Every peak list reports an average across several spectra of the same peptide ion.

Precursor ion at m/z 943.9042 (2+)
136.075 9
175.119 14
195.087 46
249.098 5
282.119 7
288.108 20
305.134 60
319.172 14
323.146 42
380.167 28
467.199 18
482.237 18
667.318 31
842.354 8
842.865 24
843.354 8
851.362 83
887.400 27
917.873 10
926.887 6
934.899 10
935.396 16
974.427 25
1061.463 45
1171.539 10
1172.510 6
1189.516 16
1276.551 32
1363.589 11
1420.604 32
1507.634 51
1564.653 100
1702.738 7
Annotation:
* 175.119 = y(1) +R
* 319.172 = y(3) +GS
* 482.237 = y(4) +Y
* 667.318 = y(6) +GQ
* 887.400 = y(8) +GY
* 974.427 = y(9) +S
* 1061.463 = y(10) +S
* 1189.516 = y(11) +Q
* 1276.551 = y(12) +S
* 1363.589 = y(13) +S
* 1420.604 = y(14) +G
* 1507.634 = y(15) +S
* 1564.653 = y(16) +G
* 851.362 = y(17) 2+ +H
* 323.146 = b(3) +GQH
* 380.167 = b(4) +G
* 467.199 = b(5) +S
* 842.354 = y(17)-H2O 2+
* 305.134 = b(3)-H2O
* 934.899 = precursor-H2O 2+
* 935.396 = precursor-NH3 2+
* 195.087 = HG internal
* 282.119 = HGS internal
* 136.075 = Y immonium
Peptide candidates:
1. GQHGSGSSQSSGYGQYGSR (very high, 99%)
Elemental formula: C75H111N27O31; Theoretical neutral mass: 1885.7939 Da; Cleavages seen: 14 of 18; Residues whose order the peaks leave open: G1-Q2, G12-Y13, G14-Q15, G17-S18

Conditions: In terms of species, the sample is from Homo sapiens. Fragmentation used: HCD.